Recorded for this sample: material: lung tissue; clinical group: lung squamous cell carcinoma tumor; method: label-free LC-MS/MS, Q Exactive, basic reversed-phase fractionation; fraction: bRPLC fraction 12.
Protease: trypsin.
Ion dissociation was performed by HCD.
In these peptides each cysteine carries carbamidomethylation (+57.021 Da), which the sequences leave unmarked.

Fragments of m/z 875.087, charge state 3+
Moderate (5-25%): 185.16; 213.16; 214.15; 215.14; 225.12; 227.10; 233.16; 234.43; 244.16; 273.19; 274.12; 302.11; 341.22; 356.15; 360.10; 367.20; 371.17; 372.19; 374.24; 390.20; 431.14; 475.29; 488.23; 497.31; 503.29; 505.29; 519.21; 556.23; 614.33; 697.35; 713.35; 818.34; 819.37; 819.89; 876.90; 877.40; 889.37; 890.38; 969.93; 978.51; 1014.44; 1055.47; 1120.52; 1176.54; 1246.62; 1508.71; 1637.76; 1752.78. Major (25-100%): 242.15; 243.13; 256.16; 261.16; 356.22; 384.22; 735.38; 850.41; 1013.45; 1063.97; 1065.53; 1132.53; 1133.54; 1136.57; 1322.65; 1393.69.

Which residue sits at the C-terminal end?
Residue: arginine (R).

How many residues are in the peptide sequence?
22 residues in total.

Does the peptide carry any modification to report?
Yes, modified as follows: carbamylation on the N-terminus.

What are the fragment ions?
m/z 505.29: y4
m/z 735.38: y6
m/z 850.41: y7
m/z 978.51: y8
m/z 1065.53: y9
m/z 1136.57: y10
m/z 1322.65: y11
m/z 1393.69: y12
m/z 697.35: y12(2+)
m/z 1508.71: y13
m/z 1637.76: y14
m/z 819.37: y14(2+)
m/z 1752.78: y15
m/z 876.90: y15(2+)
m/z 969.93: y16(2+)
m/z 1013.45: y17(2+)
m/z 1063.97: y18(2+)
m/z 1120.52: y19(2+)
m/z 256.16: b2
m/z 384.22: b3
m/z 497.31: b4
m/z 1055.47: y18-NH3(2+)
m/z 367.20: b3-NH3
m/z 214.15: internal-LQ-CO
m/z 215.14: internal-LT
m/z 242.15: internal-LQ
m/z 274.12: internal-SW
m/z 302.11: internal-WD
m/z 360.10: internal-DED
m/z 431.14: internal-DEDA
m/z 877.40: y15(2+) iso1

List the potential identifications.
{"(carb)-VLQLTSWDEDAWASKDTEAMKR": "confident, 99%"}

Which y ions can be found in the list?
y4, y6, y7, y8, y9, y10, y11, y12, y13, y14, y15, y16, y17, y18 and y19.

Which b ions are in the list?
b2, b3 and b4.

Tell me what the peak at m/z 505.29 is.
Peak at m/z 505.29, assigned y4: the last 4 residues (AMKR), charge 1+.

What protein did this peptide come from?
Vinculin (VCL, P18206), residues 247 to 268.